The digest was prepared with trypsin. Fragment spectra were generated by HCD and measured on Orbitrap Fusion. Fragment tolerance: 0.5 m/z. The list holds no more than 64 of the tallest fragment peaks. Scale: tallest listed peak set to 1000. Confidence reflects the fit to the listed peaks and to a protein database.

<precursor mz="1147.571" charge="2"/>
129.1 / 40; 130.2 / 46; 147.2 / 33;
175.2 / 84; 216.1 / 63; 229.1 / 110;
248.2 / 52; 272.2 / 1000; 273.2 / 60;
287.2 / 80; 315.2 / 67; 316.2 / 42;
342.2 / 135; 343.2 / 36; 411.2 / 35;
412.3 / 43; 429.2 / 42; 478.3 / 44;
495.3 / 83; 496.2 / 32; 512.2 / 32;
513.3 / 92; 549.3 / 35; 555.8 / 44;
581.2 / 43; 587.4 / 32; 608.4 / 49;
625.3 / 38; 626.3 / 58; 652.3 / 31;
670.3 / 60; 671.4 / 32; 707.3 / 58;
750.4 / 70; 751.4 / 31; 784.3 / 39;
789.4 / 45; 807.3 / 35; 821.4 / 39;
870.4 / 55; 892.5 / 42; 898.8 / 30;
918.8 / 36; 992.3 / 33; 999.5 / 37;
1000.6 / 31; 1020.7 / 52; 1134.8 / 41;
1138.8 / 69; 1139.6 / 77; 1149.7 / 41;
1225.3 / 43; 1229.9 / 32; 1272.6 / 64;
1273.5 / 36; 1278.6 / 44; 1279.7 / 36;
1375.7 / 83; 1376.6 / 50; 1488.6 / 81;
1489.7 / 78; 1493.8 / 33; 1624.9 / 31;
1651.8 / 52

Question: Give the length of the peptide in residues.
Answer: It has 20 residues.

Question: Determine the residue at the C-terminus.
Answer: Arginine, written R.

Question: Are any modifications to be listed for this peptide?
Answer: The answer is no.

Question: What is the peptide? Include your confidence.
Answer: DLLLNTMSQEEKAAYLSDPR
Confidence: 0.99

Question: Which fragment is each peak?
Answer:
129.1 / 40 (n/a); 130.2 / 46 (n/a); 147.2 / 33 (n/a);
175.2 / 84 (y1); 216.1 / 63 (n/a); 229.1 / 110 (b2);
248.2 / 52 (n/a); 272.2 / 1000 (y2); 273.2 / 60 (n/a);
287.2 / 80 (n/a); 315.2 / 67 (n/a); 316.2 / 42 (n/a);
342.2 / 135 (b3); 343.2 / 36 (n/a); 411.2 / 35 (n/a);
412.3 / 43 (n/a); 429.2 / 42 (n/a); 478.3 / 44 (n/a);
495.3 / 83 (n/a); 496.2 / 32 (n/a); 512.2 / 32 (n/a);
513.3 / 92 (n/a); 549.3 / 35 (n/a); 555.8 / 44 (n/a);
581.2 / 43 (n/a); 587.4 / 32 (y5); 608.4 / 49 (n/a);
625.3 / 38 (n/a); 626.3 / 58 (n/a); 652.3 / 31 (b6-H2O);
670.3 / 60 (b6); 671.4 / 32 (b6 isotope); 707.3 / 58 (n/a);
750.4 / 70 (y6); 751.4 / 31 (y6 isotope); 784.3 / 39 (b7-NH3);
789.4 / 45 (n/a); 807.3 / 35 (n/a); 821.4 / 39 (y7);
870.4 / 55 (b8-H2O); 892.5 / 42 (y8); 898.8 / 30 (n/a);
918.8 / 36 (n/a); 992.3 / 33 (n/a); 999.5 / 37 (b9-NH3);
1000.6 / 31 (n/a); 1020.7 / 52 (n/a); 1134.8 / 41 (n/a);
1138.8 / 69 (n/a); 1139.6 / 77 (n/a); 1149.7 / 41 (y10);
1225.3 / 43 (n/a); 1229.9 / 32 (n/a); 1272.6 / 64 (n/a);
1273.5 / 36 (n/a); 1278.6 / 44 (y11); 1279.7 / 36 (y11 isotope);
1375.7 / 83 (n/a); 1376.6 / 50 (n/a); 1488.6 / 81 (n/a);
1489.7 / 78 (n/a); 1493.8 / 33 (y13); 1624.9 / 31 (n/a);
1651.8 / 52 (n/a)

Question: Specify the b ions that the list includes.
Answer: b2, b3 and b6.

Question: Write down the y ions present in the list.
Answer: y1, y2, y5, y6, y7, y8, y10, y11 and y13.

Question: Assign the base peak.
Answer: Identity of m/z 272.2: y2 - the last 2 residues (PR), charge 1+.